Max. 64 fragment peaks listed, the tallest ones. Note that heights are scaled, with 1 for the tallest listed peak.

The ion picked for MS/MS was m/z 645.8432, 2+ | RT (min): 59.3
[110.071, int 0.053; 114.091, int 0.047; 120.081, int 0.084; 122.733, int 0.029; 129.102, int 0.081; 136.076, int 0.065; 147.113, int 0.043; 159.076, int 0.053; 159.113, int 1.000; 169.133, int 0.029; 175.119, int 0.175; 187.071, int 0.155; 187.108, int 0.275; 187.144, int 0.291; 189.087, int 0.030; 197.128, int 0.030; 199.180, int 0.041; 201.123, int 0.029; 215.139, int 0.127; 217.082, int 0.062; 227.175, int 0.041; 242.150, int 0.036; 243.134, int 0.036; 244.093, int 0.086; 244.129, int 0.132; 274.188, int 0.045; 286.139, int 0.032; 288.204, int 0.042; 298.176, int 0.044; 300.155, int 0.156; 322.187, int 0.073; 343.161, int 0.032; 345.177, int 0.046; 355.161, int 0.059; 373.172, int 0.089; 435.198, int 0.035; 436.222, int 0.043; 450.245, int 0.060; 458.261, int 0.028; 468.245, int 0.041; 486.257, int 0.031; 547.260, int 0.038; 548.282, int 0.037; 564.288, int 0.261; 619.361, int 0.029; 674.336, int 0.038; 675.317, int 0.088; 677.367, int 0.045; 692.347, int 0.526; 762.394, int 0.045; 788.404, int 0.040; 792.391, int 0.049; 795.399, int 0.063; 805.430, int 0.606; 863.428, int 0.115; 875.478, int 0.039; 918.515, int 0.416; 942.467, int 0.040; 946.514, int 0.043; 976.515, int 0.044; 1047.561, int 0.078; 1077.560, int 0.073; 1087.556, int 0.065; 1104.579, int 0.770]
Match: SVGELLQNQFR
Match confidence: 99%
Modified residues: none; Monoisotopic mass: 1289.6728 Da; Error: -0.7 ppm; Bonds covered: 9 of 10; Source protein: DNA-directed RNA polymerase subunit beta (rpoB, A0A857DHC9); Taxon: Dehalobacter restrictus; Observed mass: 1289.672 Da; Stretches of unproven order: S1-V2
Peaks accounted for:
[110.071, int 0.053 unknown; 114.091, int 0.047 unknown; 120.081, int 0.084 imm F; 122.733, int 0.029 unknown; 129.102, int 0.081 unknown; 136.076, int 0.065 unknown; 147.113, int 0.043 unknown; 159.076, int 0.053 int(GE-CO); 159.113, int 1.000 a2; 169.133, int 0.029 unknown; 175.119, int 0.175 y1; 187.071, int 0.155 int(GE); 187.108, int 0.275 b2; 187.144, int 0.291 unknown; 189.087, int 0.030 unknown; 197.128, int 0.030 unknown; 199.180, int 0.041 int(LL-CO); 201.123, int 0.029 unknown; 215.139, int 0.127 int(EL-CO); 217.082, int 0.062 unknown; 227.175, int 0.041 int(LL); 242.150, int 0.036 int(LQ); 243.134, int 0.036 int(EL); 244.093, int 0.086 unknown; 244.129, int 0.132 b3; 274.188, int 0.045 unknown; 286.139, int 0.032 int(VGE); 288.204, int 0.042 unknown; 298.176, int 0.044 unknown; 300.155, int 0.156 int(GEL); 322.187, int 0.073 y2; 343.161, int 0.032 unknown; 345.177, int 0.046 a4; 355.161, int 0.059 b4-H2O; 373.172, int 0.089 b4; 435.198, int 0.035 unknown; 436.222, int 0.043 unknown; 450.245, int 0.060 y3; 458.261, int 0.028 a5; 468.245, int 0.041 b5-H2O; 486.257, int 0.031 b5; 547.260, int 0.038 y4-NH3; 548.282, int 0.037 unknown; 564.288, int 0.261 y4; 619.361, int 0.029 unknown; 674.336, int 0.038 unknown; 675.317, int 0.088 y5-NH3; 677.367, int 0.045 unknown; 692.347, int 0.526 y5; 762.394, int 0.045 unknown; 788.404, int 0.040 y6-NH3; 792.391, int 0.049 unknown; 795.399, int 0.063 unknown; 805.430, int 0.606 y6; 863.428, int 0.115 unknown; 875.478, int 0.039 unknown; 918.515, int 0.416 y7; 942.467, int 0.040 unknown; 946.514, int 0.043 unknown; 976.515, int 0.044 unknown; 1047.561, int 0.078 y8; 1077.560, int 0.073 unknown; 1087.556, int 0.065 y9-NH3; 1104.579, int 0.770 y9]

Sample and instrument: Protease: trypsin. Tandem mass spectra were obtained on Orbitrap Exploris 480 by means of HCD fragmentation.